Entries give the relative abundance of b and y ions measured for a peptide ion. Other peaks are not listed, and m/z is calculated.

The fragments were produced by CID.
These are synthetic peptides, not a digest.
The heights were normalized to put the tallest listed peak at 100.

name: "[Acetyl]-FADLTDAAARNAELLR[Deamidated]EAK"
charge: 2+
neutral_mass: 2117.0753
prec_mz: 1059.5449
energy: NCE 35
mz_array: [347.193, 376.150, 489.234, 504.278, 522.788, 537.764, 590.282, 594.786, 600.838, 617.362, 630.304, 671.875, 694.826, 705.309, 707.394, 730.446, 751.368, 776.346, 807.910, 815.431, 847.383, 859.488, 871.973, 886.452, 918.420, 929.487, 930.525, 950.974, 965.005, 986.492, 1044.568, 1074.521, 1188.564, 1200.670, 1259.601, 1271.707, 1342.744, 1388.644, 1413.781, 1501.728, 1528.808, 1614.812, 1629.855, 1771.897, 1857.966, 1900.940, 1971.977]
intensity_array: [96, 9, 21, 23, 4, 6, 2, 11, 3, 2, 38, 4, 78, 7, 100, 20, 38, 15, 24, 5, 8, 6, 72, 5, 11, 70, 15, 2, 56, 15, 9, 18, 18, 6, 29, 7, 5, 84, 9, 66, 2, 96, 2, 5, 6, 11, 2]
ion: ["y3", "b3", "b4", "y4", "y9(2+)", "b10(2+)", "b5", "b11(2+)", "y10(2+)", "y5", "b12(2+)", "y12(2+)", "b13(2+)", "b6", "y13(2+)", "y6", "b14(2+)", "b7", "b15(2+)", "y15(2+)", "b8", "y7", "y16(2+)", "b16(2+)", "b9", "y17(2+)", "y8", "b17(2+)", "y18(2+)", "b18(2+)", "y9", "b10", "b11", "y10", "b12", "y11", "y12", "b13", "y13", "b14", "y14", "b15", "y15", "b16", "y17", "b17", "b18"]

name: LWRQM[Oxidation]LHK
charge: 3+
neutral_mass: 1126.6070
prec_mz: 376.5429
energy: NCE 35
mz_array: [147.113, 272.649, 300.171, 366.187, 397.256, 414.729, 491.258, 507.769]
intensity_array: [2, 7, 10, 1, 2, 37, 18, 100]
ion: ["y1", "y4(2+)", "b2", "b5(2+)", "y3", "y6(2+)", "b7(2+)", "y7(2+)"]

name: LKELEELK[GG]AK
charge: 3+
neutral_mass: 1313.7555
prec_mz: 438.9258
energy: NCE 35
mz_array: [147.113, 218.150, 230.648, 242.186, 242.660, 287.190, 307.181, 351.711, 371.229, 416.232, 428.245, 460.288, 472.774, 484.313, 537.295, 549.314, 573.372, 584.832, 601.343, 613.356, 702.414, 742.398, 831.457, 855.482]
intensity_array: [5, 34, 4, 9, 7, 12, 15, 6, 34, 4, 17, 100, 4, 10, 8, 36, 39, 14, 49, 16, 18, 29, 1, 10]
ion: ["y1", "y2", "y3(2+)", "b2", "b4(2+)", "y4(2+)", "b5(2+)", "y5(2+)", "b3", "y6(2+)", "b7(2+)", "y3", "y7(2+)", "b4", "y8(2+)", "b8(2+)", "y4", "b9(2+)", "y9(2+)", "b5", "y5", "b6", "y6", "b7"]

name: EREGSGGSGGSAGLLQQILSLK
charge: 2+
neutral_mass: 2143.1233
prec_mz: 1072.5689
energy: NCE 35
mz_array: [347.229, 415.194, 460.313, 472.215, 481.202, 545.231, 559.247, 573.397, 592.374, 601.773, 616.269, 658.315, 664.401, 673.290, 701.456, 722.345, 760.322, 786.374, 793.449, 817.344, 829.514, 842.916, 865.476, 874.365, 899.458, 929.997, 942.598, 961.397, 999.516, 1008.048, 1032.434, 1055.682, 1089.456, 1112.704, 1183.741, 1202.540, 1270.773, 1315.624, 1327.794, 1384.816, 1443.682, 1471.848, 1528.869, 1571.741, 1585.891, 1672.923, 1684.825, 1729.944, 1797.909, 1884.941, 1998.025]
intensity_array: [11, 4, 19, 6, 4, 4, 6, 13, 4, 2, 6, 4, 2, 6, 9, 9, 7, 22, 7, 6, 19, 19, 4, 19, 13, 7, 26, 17, 41, 100, 37, 59, 9, 17, 6, 35, 9, 39, 6, 13, 31, 4, 6, 17, 4, 4, 31, 6, 41, 9, 11]
ion: ["y3", "b3", "y4", "b4", "b11(2+)", "b13(2+)", "b5", "y5", "y11(2+)", "b14(2+)", "b6", "b15(2+)", "y13(2+)", "b7", "y6", "b16(2+)", "b8", "b17(2+)", "y17(2+)", "b9", "y7", "b18(2+)", "y19(2+)", "b10", "b19(2+)", "y20(2+)", "y8", "b11", "b21(2+)", "y21(2+)", "b12", "y9", "b13", "y10", "y11", "b14", "y12", "b15", "y13", "y14", "b16", "y15", "y16", "b17", "y17", "y18", "b18", "y19", "b19", "b20", "b21"]

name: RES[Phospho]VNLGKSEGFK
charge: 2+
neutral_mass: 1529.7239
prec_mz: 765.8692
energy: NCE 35
mz_array: [286.151, 294.181, 351.203, 480.245, 490.264, 539.798, 552.218, 567.277, 590.772, 619.282, 666.261, 687.819, 692.816, 695.372, 752.394, 779.345, 836.366, 865.478, 964.461, 979.521, 1051.493, 1078.589, 1180.536, 1237.557, 1245.588, 1374.630, 1384.626]
intensity_array: [67, 13, 69, 50, 2, 3, 12, 100, 5, 13, 37, 21, 32, 22, 67, 34, 14, 28, 66, 41, 2, 50, 40, 8, 34, 4, 5]
ion: ["b2", "y2", "y3", "y4", "y9(2+)", "y10(2+)", "b4", "y5", "b10(2+)", "b11(2+)", "b5", "y12(2+)", "b12(2+)", "y6", "y7", "b6", "b7", "y8", "b8", "y9", "b9", "y10", "b10", "b11", "y11", "y12", "b12"]

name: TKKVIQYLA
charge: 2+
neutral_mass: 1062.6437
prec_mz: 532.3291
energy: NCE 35
mz_array: [203.139, 230.150, 358.245, 366.202, 417.758, 431.263, 457.313, 481.805, 487.805, 494.261, 570.397, 607.345, 698.456, 706.413, 834.508, 861.519]
intensity_array: [5, 6, 3, 5, 3, 9, 10, 2, 100, 7, 19, 4, 22, 1, 15, 15]
ion: ["y2", "b2", "b3", "y3", "y7(2+)", "b7(2+)", "b4", "y8(2+)", "b8(2+)", "y4", "b5", "y5", "b6", "y6", "y7", "b7"]

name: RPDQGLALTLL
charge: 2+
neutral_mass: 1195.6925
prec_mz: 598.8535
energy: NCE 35
mz_array: [245.186, 346.234, 426.240, 459.318, 476.764, 530.355, 533.306, 667.352, 738.389, 851.473, 952.521, 1065.605]
intensity_array: [13, 9, 4, 9, 47, 4, 100, 11, 11, 32, 34, 4]
ion: ["y2", "y3", "b8(2+)", "y4", "b9(2+)", "y5", "b10(2+)", "b6", "b7", "b8", "b9", "b10"]

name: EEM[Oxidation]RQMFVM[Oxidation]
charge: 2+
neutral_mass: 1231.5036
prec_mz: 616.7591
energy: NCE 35
mz_array: [259.092, 265.122, 406.128, 412.190, 414.199, 484.702, 487.716, 534.236, 543.231, 552.238, 562.229, 671.289, 690.288, 821.328, 827.390, 968.396, 974.426, 1067.465, 1103.468]
intensity_array: [2, 72, 2, 69, 2, 9, 4, 26, 19, 6, 9, 5, 13, 51, 11, 65, 6, 100, 2]
ion: ["b2", "y2", "b3", "y3", "y6(2+)", "b7(2+)", "y7(2+)", "b8(2+)", "y4", "y8(2+)", "b4", "y5", "b5", "b6", "y6", "b7", "y7", "b8", "y8"]

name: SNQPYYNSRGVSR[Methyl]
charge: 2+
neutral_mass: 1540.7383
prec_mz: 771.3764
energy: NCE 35
mz_array: [276.167, 330.141, 338.198, 375.235, 427.194, 432.257, 476.752, 555.752, 558.283, 590.257, 606.810, 633.797, 670.839, 675.390, 677.313, 727.860, 753.320, 789.433, 867.363, 952.496, 954.395, 1110.496, 1115.559, 1167.518, 1212.612, 1266.586, 1353.618]
intensity_array: [5, 7, 3, 2, 2, 13, 9, 3, 1, 9, 51, 2, 9, 7, 2, 30, 100, 4, 2, 4, 1, 12, 1, 1, 9, 12, 21]
ion: ["y2", "b3", "y6(2+)", "y3", "b4", "y4", "y8(2+)", "b9(2+)", "y9(2+)", "b5", "y10(2+)", "b11(2+)", "y11(2+)", "y6", "b12(2+)", "y12(2+)", "b6", "y7", "b7", "y8", "b8", "b9", "y9", "b10", "y10", "b11", "b12"]

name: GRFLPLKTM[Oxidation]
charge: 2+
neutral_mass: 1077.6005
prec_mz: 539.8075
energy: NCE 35
mz_array: [166.053, 214.130, 267.101, 286.171, 361.198, 395.196, 406.761, 457.285, 474.282, 508.280, 511.297, 571.335, 605.333, 684.419, 718.417, 812.514, 865.485, 913.562]
intensity_array: [7, 4, 36, 1, 3, 13, 4, 38, 29, 69, 4, 2, 24, 37, 3, 100, 4, 10]
ion: ["y1", "b2", "y2", "b5(2+)", "b3", "y3", "b7(2+)", "b8(2+)", "b4", "y4", "y8(2+)", "b5", "y5", "b6", "y6", "b7", "y7", "b8"]

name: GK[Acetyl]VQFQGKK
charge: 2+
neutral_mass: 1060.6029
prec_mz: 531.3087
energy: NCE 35
mz_array: [228.134, 275.208, 327.203, 332.229, 417.745, 455.261, 458.256, 460.288, 502.798, 602.330, 607.356, 730.388, 735.415, 787.410, 834.483, 915.505]
intensity_array: [58, 2, 32, 17, 11, 7, 2, 13, 21, 12, 41, 9, 73, 5, 100, 15]
ion: ["b2", "y2", "b3", "y3", "y7(2+)", "b4", "b8(2+)", "y4", "y8(2+)", "b5", "y5", "b6", "y6", "b7", "y7", "b8"]

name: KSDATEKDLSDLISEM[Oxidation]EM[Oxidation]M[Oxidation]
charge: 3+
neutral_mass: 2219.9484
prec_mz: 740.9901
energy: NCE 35
mz_array: [313.089, 442.131, 494.751, 538.267, 589.167, 595.780, 632.289, 652.322, 708.864, 718.209, 752.380, 760.384, 805.241, 816.902, 890.419, 918.325, 945.904, 954.941, 988.495, 1028.458, 1031.409, 1046.934, 1075.527, 1233.468]
intensity_array: [3, 2, 3, 2, 7, 5, 3, 15, 100, 5, 4, 1, 36, 13, 7, 6, 2, 15, 1, 34, 2, 2, 1, 1]
ion: ["y2", "y3", "b9(2+)", "b10(2+)", "y4", "b11(2+)", "b6", "b12(2+)", "b13(2+)", "y5", "b14(2+)", "b7", "y6", "b15(2+)", "b16(2+)", "y7", "y16(2+)", "b17(2+)", "b9", "b18(2+)", "y8", "y18(2+)", "b10", "y10"]